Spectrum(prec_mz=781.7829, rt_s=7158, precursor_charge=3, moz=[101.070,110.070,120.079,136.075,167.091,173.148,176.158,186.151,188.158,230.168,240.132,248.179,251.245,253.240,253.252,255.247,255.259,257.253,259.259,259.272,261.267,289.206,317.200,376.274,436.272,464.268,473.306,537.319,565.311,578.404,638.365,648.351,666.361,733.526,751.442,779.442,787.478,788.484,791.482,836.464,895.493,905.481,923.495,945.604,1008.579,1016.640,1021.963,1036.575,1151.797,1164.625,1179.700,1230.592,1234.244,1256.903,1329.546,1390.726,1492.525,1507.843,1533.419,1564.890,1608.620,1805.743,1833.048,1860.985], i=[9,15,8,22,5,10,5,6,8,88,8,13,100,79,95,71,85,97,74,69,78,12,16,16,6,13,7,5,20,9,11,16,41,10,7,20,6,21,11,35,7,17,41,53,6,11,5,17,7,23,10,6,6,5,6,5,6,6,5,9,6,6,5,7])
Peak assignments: [(376.274, "y1"), (733.526, "y2"), (945.604, "y4"), (473.306, "y4^2"), (1016.640, "y5"), (1179.700, "y6"), (1564.890, "y10"), (317.200, "b1"), (464.268, "b2"), (565.311, "b3"), (666.361, "b4"), (779.442, "b5"), (836.464, "b6"), (923.495, "b7"), (1036.575, "b8"), (1164.625, "b9"), (648.351, "b4-18"), (905.481, "b7-18"), (289.206, "a1"), (436.272, "a2"), (537.319, "a3"), (638.365, "a4"), (751.442, "a5"), (1008.579, "a8"), (101.070, "imm Q"), (120.079, "imm F"), (136.075, "imm Y"), (230.168, "cleaved tag")]
Suggested sequence: [TMT6plex]-SFTTIGSLQYAPDK[TMT6plex]K[TMT6plex] (very strong, 99%)
Chemical formula: C99[13C]12H178N21[15N]3O30; Calculated monoisotopic mass: 2342.3454 Da; Error: -7.9 ppm; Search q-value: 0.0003

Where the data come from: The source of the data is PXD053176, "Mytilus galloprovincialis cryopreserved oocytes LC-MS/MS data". The analysed material came from Mytilus galloprovincialis. Protease: trypsin. The peptides were measured on LTQ Orbitrap Elite.